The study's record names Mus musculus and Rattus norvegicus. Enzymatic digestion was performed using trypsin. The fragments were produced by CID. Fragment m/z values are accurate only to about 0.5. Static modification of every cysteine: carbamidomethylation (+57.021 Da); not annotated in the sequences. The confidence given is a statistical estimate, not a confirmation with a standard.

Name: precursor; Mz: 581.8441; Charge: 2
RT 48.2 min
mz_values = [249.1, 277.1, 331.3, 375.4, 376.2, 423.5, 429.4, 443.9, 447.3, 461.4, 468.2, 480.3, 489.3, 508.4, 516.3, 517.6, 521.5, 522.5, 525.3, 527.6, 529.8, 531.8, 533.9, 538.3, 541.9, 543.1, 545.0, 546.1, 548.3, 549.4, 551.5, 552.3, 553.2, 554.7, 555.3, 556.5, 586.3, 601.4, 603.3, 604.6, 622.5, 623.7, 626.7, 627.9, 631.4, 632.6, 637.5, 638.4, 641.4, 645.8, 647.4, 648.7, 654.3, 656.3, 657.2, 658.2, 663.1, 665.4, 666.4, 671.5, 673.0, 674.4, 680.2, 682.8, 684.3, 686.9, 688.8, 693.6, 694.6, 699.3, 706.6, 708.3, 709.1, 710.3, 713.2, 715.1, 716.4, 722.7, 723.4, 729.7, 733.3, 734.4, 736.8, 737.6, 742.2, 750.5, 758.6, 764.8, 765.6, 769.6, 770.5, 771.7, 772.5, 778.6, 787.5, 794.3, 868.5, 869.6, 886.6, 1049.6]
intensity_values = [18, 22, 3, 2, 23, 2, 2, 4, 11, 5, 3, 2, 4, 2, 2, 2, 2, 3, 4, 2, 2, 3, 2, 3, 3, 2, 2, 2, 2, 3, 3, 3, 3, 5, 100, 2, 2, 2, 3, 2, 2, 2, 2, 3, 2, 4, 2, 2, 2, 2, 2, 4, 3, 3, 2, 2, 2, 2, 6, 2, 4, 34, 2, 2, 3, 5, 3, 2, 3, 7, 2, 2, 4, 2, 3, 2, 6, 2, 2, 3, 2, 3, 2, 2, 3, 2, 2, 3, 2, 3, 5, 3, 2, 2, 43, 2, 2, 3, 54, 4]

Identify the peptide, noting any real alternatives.
#1 IYVINIATQK (99%)

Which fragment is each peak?
249.1 a2 | 277.1 b2 | 376.2 y3 or b3 | 447.3 y4 | 461.4 a4 | 489.3 b4 | 586.3 b5-NH3 | 603.3 b5 | 674.4 y6 | 716.4 b6 | 787.5 y7 | 868.5 y8-H2O | 886.6 y8 | 1049.6 y9